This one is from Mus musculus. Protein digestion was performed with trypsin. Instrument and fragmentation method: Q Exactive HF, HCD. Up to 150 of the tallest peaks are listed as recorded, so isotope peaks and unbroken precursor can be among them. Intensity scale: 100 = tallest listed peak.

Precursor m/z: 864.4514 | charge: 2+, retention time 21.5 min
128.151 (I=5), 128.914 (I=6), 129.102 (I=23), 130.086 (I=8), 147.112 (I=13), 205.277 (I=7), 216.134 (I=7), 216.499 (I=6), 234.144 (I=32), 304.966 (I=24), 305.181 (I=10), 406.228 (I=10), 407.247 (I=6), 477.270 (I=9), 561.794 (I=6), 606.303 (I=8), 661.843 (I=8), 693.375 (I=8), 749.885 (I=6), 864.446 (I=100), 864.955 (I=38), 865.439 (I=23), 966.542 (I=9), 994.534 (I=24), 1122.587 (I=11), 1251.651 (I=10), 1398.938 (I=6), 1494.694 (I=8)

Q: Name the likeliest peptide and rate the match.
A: RLHSAQTSIQEATASK
Assignment confidence: near certain, 99%

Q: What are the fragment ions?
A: 129.102 y1-18, 130.086 y1-17, 147.112 y1, 216.134 y2-18, 234.144 y2, 305.181 y3, 406.228 y4, 407.247 b3, 477.270 y5, 561.794 b10(2+), 606.303 y6, 661.843 b12(2+), 693.375 b6, 864.446 p(2+), 864.955 p(2+) iso1, 966.542 a9, 994.534 b9, 1122.587 b10, 1251.651 b11

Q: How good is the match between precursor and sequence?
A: The calculated m/z comes out at 864.4554, for an error of -4.6 ppm.

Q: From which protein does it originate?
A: Nuclear pore membrane glycoprotein 210 (Nup210, Q9QY81), residues 1561 to 1576.

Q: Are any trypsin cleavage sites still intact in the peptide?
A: Total missed: 1 (after R1).

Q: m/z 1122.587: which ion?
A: The ion observed at m/z 1122.587 is b10. It represents the first 10 residues (RLHSAQTSIQ), charge 1+.